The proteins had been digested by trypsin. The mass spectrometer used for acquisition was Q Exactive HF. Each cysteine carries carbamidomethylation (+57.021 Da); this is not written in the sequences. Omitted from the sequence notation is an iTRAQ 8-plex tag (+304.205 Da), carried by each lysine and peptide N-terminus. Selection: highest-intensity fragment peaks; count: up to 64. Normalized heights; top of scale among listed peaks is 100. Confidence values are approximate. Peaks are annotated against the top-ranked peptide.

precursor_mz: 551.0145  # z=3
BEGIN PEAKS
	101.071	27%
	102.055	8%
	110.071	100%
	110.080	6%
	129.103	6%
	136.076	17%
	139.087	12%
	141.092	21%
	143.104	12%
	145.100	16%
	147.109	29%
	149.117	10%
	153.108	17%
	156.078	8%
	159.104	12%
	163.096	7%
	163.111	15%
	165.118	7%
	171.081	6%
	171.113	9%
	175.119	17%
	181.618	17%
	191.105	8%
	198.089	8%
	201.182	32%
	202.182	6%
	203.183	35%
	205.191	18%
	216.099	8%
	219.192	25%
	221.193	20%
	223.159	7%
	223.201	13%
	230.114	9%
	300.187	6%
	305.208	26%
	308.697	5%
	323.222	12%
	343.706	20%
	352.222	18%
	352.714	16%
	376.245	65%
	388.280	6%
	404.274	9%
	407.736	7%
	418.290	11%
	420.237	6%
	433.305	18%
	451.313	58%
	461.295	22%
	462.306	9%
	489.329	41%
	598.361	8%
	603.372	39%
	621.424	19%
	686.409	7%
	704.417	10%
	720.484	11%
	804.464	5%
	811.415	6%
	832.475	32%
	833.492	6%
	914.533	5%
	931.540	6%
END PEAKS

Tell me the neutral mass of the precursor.
1650.022 Da, i.e. (m/z − 1.00728) × 3.

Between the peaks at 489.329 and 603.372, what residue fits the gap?
The observed gap, 114.043, agrees with the residue mass of asparagine (N), 114.043.

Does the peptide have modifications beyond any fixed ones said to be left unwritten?
Modifications to report: none.

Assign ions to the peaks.
451.31: y1 +K, 720.48: y4 +VAV, 376.25: b1 +A, 489.33: b2 +I, 603.37: b3 +N, 704.42: b4 +T, 832.48: b5 +Q, 931.54: b6 +V, 433.31: y1-H2O, 686.41: b4-H2O, 101.07: immonium Q, 305.21: whole tag

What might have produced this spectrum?
AINTQVVAVK 0.99

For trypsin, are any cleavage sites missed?
There are none.

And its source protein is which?
Huntingtin-interacting protein 1 (HIP1, A0A8C2S0Y4), residues 50 to 59.

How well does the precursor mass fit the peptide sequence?
By calculation the m/z is 551.0169, which means an error of -4.4 ppm.

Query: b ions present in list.
b1, b2, b3, b4, b5 and b6.